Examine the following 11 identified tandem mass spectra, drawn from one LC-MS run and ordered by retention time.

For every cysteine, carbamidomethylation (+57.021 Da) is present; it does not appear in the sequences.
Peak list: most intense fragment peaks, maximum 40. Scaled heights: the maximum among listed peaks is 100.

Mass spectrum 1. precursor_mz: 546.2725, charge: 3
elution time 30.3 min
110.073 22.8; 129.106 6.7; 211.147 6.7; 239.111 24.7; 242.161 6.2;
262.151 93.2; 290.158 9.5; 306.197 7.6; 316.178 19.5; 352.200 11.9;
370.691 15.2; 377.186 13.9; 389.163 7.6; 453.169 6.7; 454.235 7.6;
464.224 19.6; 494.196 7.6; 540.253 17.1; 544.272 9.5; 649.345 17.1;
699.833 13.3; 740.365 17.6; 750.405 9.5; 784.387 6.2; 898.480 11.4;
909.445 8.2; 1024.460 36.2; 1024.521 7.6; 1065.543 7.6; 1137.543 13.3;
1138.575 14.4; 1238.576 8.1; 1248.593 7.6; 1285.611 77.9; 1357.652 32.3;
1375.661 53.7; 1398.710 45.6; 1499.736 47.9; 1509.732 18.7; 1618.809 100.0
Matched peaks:
262.151	y2+ +SR
1285.611	y11+
1398.710	y12+ +I
1499.736	y13+ +T
239.111	b2+ +HT
352.200	b3+ +I
1375.661	b12+
1357.652	b12-H2O+
110.073	immonium H
Top hit: HTIPIQSDRPDDSR (85%); or something unlisted (15%)
Calculated mass: 1635.7965 Da
Precursor error: -0.5 ppm
Matched intensity: 47%
Cleavages seen: 4 of 13
Measured neutral mass: 1635.796 Da

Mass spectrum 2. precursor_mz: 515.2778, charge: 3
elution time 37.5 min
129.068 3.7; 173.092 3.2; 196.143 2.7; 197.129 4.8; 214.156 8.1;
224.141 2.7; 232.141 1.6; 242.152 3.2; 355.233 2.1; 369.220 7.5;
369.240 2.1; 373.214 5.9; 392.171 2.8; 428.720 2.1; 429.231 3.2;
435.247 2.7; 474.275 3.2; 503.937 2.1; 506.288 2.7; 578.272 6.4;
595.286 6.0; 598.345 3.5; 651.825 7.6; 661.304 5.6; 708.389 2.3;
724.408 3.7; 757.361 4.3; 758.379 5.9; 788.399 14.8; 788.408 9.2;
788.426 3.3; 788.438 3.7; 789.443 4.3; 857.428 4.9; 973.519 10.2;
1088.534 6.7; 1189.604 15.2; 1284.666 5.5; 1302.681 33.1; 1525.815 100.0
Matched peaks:
232.141	y2+ +GR
474.275	y4+ +KN
973.519	y8+
1088.534	y9+ +D
1189.604	y10+ +T
1302.681	y11+ +I
708.389	y12++ +I
242.152	b2+ +QI
355.233	b3+ +I
1284.666	y11-H2O+
224.141	b2-H2O+
214.156	a2+
Top hit: QIITDLDRDKNGR (99%)
Calculated mass: 1542.8114 Da
Precursor error: +0.1 ppm
Matched intensity: 29%
Cleavages seen: 7 of 12
Measured neutral mass: 1542.812 Da

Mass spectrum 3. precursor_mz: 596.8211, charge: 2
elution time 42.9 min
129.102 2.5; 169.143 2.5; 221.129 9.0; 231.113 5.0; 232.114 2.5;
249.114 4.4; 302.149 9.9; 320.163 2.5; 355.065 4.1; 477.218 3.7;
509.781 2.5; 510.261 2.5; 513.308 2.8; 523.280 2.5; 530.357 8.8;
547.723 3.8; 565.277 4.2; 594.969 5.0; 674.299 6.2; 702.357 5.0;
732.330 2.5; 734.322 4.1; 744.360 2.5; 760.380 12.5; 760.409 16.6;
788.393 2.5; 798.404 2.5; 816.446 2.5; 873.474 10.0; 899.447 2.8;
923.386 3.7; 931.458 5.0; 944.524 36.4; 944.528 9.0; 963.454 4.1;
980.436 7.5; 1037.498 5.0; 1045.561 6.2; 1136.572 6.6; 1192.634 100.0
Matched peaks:
760.409	y8+
873.474	y9+ +L
944.524	y10+ +A
1045.561	y11+ +T
523.280	y11++
320.163	b3+ +FTA
231.113	b2-H2O+
302.149	b3-H2O+
221.129	a2+
1192.634	prec+
Top hit: FTALSSPGVASR (90%)
Calculated mass: 1191.6248 Da
Precursor error: +2.4 ppm
Matched intensity: 60%
Cleavages seen: 4 of 11
Measured neutral mass: 1191.628 Da

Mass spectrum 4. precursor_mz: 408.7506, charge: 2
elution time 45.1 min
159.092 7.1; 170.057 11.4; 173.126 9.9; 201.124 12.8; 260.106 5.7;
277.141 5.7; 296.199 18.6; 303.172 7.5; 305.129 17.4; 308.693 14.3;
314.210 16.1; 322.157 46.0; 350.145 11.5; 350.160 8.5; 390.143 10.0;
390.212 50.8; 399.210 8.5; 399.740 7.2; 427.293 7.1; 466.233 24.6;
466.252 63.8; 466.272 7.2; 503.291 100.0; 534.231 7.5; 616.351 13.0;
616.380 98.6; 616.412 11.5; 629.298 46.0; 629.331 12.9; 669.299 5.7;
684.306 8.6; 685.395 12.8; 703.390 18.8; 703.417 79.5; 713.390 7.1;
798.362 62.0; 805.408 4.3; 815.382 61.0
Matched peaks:
303.172	y2+ +QR
390.212	y3+ +S
503.291	y4+ +I
616.380	y5+ +I
308.693	y5++
703.417	y6+ +S
201.124	b2+ +IS
314.210	b3+ +I
427.293	b4+ +I
685.395	y6-H2O+
296.199	b3-H2O+
173.126	a2+
399.740	prec-H2O++
Top hit: ISIISQR (99%)
Calculated mass: 815.4865 Da
Precursor error: +0.2 ppm
Matched intensity: 47%
Cleavages seen: 5 of 6
Measured neutral mass: 815.487 Da

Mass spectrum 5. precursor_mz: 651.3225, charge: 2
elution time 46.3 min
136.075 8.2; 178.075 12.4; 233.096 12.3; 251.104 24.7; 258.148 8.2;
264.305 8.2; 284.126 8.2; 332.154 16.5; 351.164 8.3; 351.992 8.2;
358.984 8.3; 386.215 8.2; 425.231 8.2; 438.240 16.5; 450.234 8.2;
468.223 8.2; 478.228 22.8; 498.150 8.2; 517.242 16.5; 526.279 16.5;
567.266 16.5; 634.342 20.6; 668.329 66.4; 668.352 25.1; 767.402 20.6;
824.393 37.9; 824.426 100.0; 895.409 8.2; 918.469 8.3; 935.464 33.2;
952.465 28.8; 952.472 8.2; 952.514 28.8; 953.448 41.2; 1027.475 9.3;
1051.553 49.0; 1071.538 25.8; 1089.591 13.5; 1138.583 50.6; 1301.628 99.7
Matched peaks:
438.240	y3+ +YQK
668.329	y5+ +TE
767.402	y6+ +V
824.426	y7+ +G
952.472	y8+ +Q
1051.553	y9+ +V
526.279	y9++
1138.583	y10+ +S
251.104	b2+ +YS
478.228	b4+ +VQ
1027.475	b9+
258.148	y2-NH3+
935.464	y8-NH3+
468.223	y8-NH3++
233.096	b2-H2O+
517.242	b5-H2O+
136.075	immonium Y
Top hit: YSVQGVTEYQK (99%)
Calculated mass: 1300.6299 Da
Precursor error: +0.4 ppm
Matched intensity: 51%
Cleavages seen: 8 of 10
Measured neutral mass: 1300.630 Da

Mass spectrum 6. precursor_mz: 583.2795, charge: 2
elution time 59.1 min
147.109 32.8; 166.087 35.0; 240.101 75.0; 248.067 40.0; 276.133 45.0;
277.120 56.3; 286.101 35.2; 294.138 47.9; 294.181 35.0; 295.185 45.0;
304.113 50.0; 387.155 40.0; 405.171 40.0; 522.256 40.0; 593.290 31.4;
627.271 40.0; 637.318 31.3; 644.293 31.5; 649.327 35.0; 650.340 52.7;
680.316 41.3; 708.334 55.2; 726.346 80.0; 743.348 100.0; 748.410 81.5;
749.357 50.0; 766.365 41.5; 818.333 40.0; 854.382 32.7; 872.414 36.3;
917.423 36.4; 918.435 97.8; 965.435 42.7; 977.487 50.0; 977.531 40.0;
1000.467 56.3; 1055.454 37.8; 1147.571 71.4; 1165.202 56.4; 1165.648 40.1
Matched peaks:
166.087	y1+ +F
522.256	y4+ +VEQ
593.290	y5+ +A
644.293	b7+
872.414	b9+ +VE
1000.467	b10+ +Q
276.133	y2-H2O+
277.120	y2-NH3+
405.171	y3-H2O+
627.271	b7-NH3+
726.346	b8-NH3+
Top hit: GTVSNNAVEQF (90%)
Calculated mass: 1164.5411 Da
Precursor error: +2.9 ppm
Matched intensity: 26%
Cleavages seen: 4 of 10
Measured neutral mass: 1164.544 Da

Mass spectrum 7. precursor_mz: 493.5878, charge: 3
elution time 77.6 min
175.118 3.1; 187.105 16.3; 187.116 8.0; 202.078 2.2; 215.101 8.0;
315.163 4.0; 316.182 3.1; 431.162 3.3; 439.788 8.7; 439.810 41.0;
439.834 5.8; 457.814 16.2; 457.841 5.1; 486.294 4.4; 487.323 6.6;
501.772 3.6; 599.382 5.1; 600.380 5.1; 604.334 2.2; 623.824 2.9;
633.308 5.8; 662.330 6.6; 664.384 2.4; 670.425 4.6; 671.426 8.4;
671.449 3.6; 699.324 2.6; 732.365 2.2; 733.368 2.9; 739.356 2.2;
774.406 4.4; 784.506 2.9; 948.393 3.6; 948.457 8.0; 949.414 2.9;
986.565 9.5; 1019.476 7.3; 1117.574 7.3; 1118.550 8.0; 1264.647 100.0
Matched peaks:
662.330	y6+
733.368	y7+ +A
501.772	y9++ +RL
1117.574	y10+ +D
1264.647	y11+ +F
215.101	b2+ +DV
623.824	y11-H2O++
187.105	a2+
Top hit: DVFDRLAETDAVK (90%)
Calculated mass: 1477.7413 Da
Precursor error: +0.2 ppm
Matched intensity: 42%
Cleavages seen: 5 of 12
Measured neutral mass: 1477.742 Da

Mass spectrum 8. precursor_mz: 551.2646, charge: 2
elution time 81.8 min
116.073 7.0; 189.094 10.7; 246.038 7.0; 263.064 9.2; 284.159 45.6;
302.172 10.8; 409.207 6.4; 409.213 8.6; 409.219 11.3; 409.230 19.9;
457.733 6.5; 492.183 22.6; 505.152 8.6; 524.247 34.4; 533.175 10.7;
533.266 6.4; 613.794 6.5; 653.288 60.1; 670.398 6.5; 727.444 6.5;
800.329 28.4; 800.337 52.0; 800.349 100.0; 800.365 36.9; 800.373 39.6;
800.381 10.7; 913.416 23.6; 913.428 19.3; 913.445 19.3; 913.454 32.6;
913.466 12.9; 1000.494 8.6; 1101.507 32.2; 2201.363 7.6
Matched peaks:
409.219	y3+ +SFR
524.247	y4+ +D
653.288	y5+ +E
800.365	y6+ +F
913.445	y7+ +I
302.172	b3+ +TSI
284.159	b3-H2O+
Top hit: TSIFEDSFR (99%)
Calculated mass: 1100.5138 Da
Precursor error: +0.7 ppm
Matched intensity: 30%
Cleavages seen: 5 of 8
Measured neutral mass: 1100.515 Da

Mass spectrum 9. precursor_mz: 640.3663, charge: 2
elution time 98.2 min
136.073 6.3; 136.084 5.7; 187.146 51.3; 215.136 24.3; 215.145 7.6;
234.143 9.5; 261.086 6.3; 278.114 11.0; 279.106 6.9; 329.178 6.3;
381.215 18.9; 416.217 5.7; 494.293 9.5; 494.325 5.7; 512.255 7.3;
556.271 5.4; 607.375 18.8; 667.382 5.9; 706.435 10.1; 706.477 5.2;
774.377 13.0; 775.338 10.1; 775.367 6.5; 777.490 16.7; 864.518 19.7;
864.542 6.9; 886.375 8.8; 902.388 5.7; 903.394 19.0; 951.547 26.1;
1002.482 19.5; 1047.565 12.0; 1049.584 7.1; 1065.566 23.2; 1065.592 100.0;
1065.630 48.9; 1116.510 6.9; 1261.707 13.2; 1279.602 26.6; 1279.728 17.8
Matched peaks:
234.143	y2+ +SK
381.215	y3+ +F
494.293	y4+ +L
607.375	y5+ +L
777.490	y7+ +AV
864.518	y8+ +S
951.547	y9+ +S
1065.592	y10+ +N
215.136	b2+ +TI
329.178	b3+ +N
416.217	b4+ +S
1047.565	y10-H2O+
556.271	b6-H2O+
187.146	a2+
1279.728	prec+
Top hit: TINSSAVLLFSK (99%)
Calculated mass: 1278.7184 Da
Precursor error: -0.2 ppm
Matched intensity: 54%
Cleavages seen: 8 of 11
Measured neutral mass: 1278.718 Da

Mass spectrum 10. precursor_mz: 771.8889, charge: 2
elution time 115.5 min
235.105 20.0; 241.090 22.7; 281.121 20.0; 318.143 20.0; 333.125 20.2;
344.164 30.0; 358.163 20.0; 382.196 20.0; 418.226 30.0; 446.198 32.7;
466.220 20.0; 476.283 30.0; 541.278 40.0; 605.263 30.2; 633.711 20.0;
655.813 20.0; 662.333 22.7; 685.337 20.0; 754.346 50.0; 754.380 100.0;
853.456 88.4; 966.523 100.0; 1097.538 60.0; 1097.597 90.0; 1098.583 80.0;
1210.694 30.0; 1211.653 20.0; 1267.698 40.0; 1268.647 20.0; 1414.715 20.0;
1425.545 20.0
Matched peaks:
476.283	y4+
754.380	y6+ +YD
853.456	y7+ +V
966.523	y8+ +L
1267.698	y11+ +GIM
1414.715	y12+ +M(ox)
333.125	b4+
418.226	y7-H2O++
Top hit: GAM(ox)GIMLVYDITSR (85%); or GAMGIM(ox)LVYDITSR (5%)
Calculated mass: 1541.7582 Da
Precursor error: +3.3 ppm
Matched intensity: 37%
Cleavages seen: 7 of 13
Measured neutral mass: 1541.763 Da

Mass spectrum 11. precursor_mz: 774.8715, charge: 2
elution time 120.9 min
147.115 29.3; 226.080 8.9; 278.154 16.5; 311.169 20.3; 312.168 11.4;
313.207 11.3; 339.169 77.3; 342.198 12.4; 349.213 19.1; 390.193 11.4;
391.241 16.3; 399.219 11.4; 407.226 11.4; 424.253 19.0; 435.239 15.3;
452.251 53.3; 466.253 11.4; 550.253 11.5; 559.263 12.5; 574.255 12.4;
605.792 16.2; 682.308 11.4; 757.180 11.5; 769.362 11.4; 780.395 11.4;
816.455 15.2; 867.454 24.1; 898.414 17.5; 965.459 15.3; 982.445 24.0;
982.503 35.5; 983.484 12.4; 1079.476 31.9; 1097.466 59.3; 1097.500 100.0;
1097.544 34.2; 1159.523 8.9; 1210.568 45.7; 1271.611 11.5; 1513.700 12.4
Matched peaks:
147.115	y1+ +K
278.154	y2+ +M
391.241	y3+ +I
780.395	y6+ +FNQ
867.454	y7+ +S
1097.500	y9+ +DD
1210.568	y10+ +L
605.792	y10++
226.080	b2+ +(pyro)-QN
339.169	b3+ +L
452.251	b4+ +L
682.308	b6+ +DD
1271.611	b11+
965.459	y8-NH3+
1079.476	y9-H2O+
550.253	b5-NH3+
898.414	b8-H2O+
311.169	a3+
Top hit: (pyro)-QNLLDDSFNQIMK (99%)
Calculated mass: 1547.7290 Da
Precursor error: -0.4 ppm
Matched intensity: 57%
Cleavages seen: 8 of 12
Measured neutral mass: 1547.728 Da

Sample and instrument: Sample organism: Fasciola hepatica. Recorded for this sample: material: extracellular vesicles from excretory-secretory products; time: adult stage, 5 h culture; extract: gravity flow dialysis isolation. Proteolysis was carried out with trypsin.